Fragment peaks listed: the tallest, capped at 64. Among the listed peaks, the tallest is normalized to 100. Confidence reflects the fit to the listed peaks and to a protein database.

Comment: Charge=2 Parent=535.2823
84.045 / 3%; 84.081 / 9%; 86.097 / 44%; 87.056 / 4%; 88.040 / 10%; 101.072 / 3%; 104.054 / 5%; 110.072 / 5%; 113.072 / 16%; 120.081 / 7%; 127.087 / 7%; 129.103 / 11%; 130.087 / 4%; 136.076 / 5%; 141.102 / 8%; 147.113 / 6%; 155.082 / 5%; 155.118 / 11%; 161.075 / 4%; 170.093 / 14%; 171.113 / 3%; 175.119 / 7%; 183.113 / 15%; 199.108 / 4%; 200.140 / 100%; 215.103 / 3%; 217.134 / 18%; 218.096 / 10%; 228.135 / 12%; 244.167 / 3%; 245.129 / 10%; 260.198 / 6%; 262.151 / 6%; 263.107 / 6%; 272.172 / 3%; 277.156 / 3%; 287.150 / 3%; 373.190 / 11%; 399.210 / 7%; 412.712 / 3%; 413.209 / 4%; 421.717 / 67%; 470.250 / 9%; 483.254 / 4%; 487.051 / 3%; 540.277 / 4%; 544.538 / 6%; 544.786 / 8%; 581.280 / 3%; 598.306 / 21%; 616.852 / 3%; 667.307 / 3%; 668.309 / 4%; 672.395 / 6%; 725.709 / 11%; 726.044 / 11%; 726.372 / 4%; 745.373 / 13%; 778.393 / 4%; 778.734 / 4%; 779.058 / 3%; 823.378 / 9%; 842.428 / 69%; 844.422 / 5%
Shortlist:
1. NIPFQAHSR (99%)
Modifications: none
Chemical formula: C47H72N16O13
Precursor mass error: +3.3 ppm
Bond coverage: 7 of 8
Source protein: Probable RNA-binding protein 19 (RBM19, Q9Y4C8)
Neutral mass: 1068.550 Da
Annotation:
84.045 / 3% "Imm-Q-NH3"; 84.081 / 9% "?"; 86.097 / 44% "Imm-L/I"; 87.056 / 4% "a1"; 88.040 / 10% "?"; 101.072 / 3% "Imm-Q"; 104.054 / 5% "?"; 110.072 / 5% "Imm-H"; 113.072 / 16% "?"; 120.081 / 7% "Imm-F"; 127.087 / 7% "?"; 129.103 / 11% "?"; 130.087 / 4% "?"; 136.076 / 5% "?"; 141.102 / 8% "?"; 147.113 / 6% "?"; 155.082 / 5% "?"; 155.118 / 11% "?"; 161.075 / 4% "?"; 170.093 / 14% "?"; 171.113 / 3% "?"; 175.119 / 7% "y1"; 183.113 / 15% "?"; 199.108 / 4% "?"; 200.140 / 100% "a2"; 215.103 / 3% "?"; 217.134 / 18% "int. PF-CO"; 218.096 / 10% "?"; 228.135 / 12% "b2"; 244.167 / 3% "?"; 245.129 / 10% "int. PF"; 260.198 / 6% "?"; 262.151 / 6% "y2"; 263.107 / 6% "?"; 272.172 / 3% "?"; 277.156 / 3% "?"; 287.150 / 3% "?"; 373.190 / 11% "y6++"; 399.210 / 7% "y3"; 412.712 / 3% "y7-H2O++"; 413.209 / 4% "?"; 421.717 / 67% "y7++"; 470.250 / 9% "y4"; 483.254 / 4% "?"; 487.051 / 3% "?"; 540.277 / 4% "?"; 544.538 / 6% "?"; 544.786 / 8% "?"; 581.280 / 3% "y5-NH3"; 598.306 / 21% "y5"; 616.852 / 3% "?"; 667.307 / 3% "?"; 668.309 / 4% "?"; 672.395 / 6% "?"; 725.709 / 11% "?"; 726.044 / 11% "?"; 726.372 / 4% "?"; 745.373 / 13% "y6"; 778.393 / 4% "?"; 778.734 / 4% "?"; 779.058 / 3% "?"; 823.378 / 9% "?"; 842.428 / 69% "y7"; 844.422 / 5% "?"

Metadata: organism=Homo sapiens. Method development for a DNA pull-down combined with on-bead digestion and dimethyl labeling or label-free LC-MS/MS quantification to identify transcription factors binding specific DNA motifs. Pull-down conditions (digestion, detergent, extract and DNA amounts) are optimised with an SP1 motif, then applied to GATA1, RUNX1 and SP1 motifs in K562 cells, primary foreskin fibroblasts and PBMCs, alongside deep nuclear proteomes of K562 and PBMCs. Experimental condition: treatment: SP1 motif DNA; method: label-free; digestion: trypsin and LysC. Peptides were produced with trypsin as the protease. Fragmentation = HCD.